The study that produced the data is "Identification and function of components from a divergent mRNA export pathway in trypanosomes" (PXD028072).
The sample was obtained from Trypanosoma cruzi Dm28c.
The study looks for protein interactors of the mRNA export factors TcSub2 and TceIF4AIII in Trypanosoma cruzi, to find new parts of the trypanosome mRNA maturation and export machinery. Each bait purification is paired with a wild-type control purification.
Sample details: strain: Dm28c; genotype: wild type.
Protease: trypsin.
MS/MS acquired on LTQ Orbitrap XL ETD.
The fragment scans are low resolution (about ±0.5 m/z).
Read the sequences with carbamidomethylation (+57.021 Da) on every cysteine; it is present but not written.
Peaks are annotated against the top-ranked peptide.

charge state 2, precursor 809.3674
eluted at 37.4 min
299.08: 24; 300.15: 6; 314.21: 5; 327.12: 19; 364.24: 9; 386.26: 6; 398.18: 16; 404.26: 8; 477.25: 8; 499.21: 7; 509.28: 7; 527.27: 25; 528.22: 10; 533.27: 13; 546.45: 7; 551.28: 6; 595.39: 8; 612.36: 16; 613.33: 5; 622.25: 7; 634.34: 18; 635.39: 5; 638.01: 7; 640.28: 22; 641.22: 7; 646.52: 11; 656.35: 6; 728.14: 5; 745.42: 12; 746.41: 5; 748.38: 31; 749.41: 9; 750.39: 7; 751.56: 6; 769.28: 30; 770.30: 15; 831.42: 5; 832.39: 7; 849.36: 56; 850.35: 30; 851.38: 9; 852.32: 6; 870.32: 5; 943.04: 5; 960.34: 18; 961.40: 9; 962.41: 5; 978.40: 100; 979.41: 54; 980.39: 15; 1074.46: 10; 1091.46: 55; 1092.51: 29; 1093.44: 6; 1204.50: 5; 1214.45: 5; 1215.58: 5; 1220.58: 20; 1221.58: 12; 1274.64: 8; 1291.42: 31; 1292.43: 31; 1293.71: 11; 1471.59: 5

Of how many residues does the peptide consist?
The peptide has 13 residues.

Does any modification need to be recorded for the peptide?
No reportable modification.

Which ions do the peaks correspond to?
299.08 = a2; 327.12 = b2; 386.26 = y3-H2O; 398.18 = b3; 404.26 = y3; 499.21 = a4; 509.28 = b4-H2O; 527.27 = b4; 528.22 = b4 13C; 533.27 = y4; 546.45 = y9++; 612.36 = a5; 622.25 = b5-H2O; 634.34 = y5; 635.39 = y5 13C; 640.28 = b5; 641.22 = b5 13C; 646.52 = y11++; 748.38 = y6; 749.41 = y6 13C; 769.28 = b6; 770.30 = b6 13C; 831.42 = y7-H2O; 832.39 = y7-NH3; 849.36 = y7; 850.35 = y7 13C; 870.32 = b7; 960.34 = y8-H2O; 978.40 = y8; 979.41 = y8 13C; 1074.46 = y9-NH3; 1091.46 = y9; 1092.51 = y9 13C; 1214.45 = b10; 1220.58 = y10; 1221.58 = y10 13C; 1274.64 = y11-NH3; 1291.42 = y11; 1292.43 = y11 13C; 1471.59 = b12

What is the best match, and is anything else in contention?
YYAEIETNTEEQK - 99%

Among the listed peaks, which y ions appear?
y3, y4, y5, y6, y7, y8, y9, y10 and y11.

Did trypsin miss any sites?
No missed cleavages.